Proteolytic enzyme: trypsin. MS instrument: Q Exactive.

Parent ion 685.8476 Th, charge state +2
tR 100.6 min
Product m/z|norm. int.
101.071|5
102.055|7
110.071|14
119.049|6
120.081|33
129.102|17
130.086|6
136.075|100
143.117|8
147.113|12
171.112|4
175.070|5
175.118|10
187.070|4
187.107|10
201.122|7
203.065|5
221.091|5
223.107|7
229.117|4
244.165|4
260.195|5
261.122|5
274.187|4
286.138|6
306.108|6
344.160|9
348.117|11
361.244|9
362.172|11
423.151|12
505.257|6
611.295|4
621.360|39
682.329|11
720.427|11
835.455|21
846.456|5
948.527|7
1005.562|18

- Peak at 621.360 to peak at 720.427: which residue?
  The match is valine (V): gap 99.067, residue mass 99.068.

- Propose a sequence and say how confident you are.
  DSYGIDVPYTIK (confident, 99%)

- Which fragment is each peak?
  129.102 y1-H2O, 130.086 y1-NH3, 136.075 Y immonium, 143.117 int GI-CO, 147.113 y1, 171.112 int GI, 175.070 a2, 201.122 int ID-CO, 203.065 b2, 221.091 int YG, 229.117 int ID, 260.195 y2, 261.122 int PY, 286.138 int GID, 344.160 int PYT-H2O, 348.117 b3-H2O, 361.244 y3, 362.172 int PYT, 423.151 b4, 621.360 y5, 720.427 y6, 835.455 y7, 1005.562 y9

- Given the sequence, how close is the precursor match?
  The error is +3.0 ppm, given a calculated m/z of 685.8456.

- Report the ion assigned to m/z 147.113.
  Identity of m/z 147.113: y1 - the last residue (K), charge 1+.

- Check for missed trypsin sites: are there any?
  Count: 0.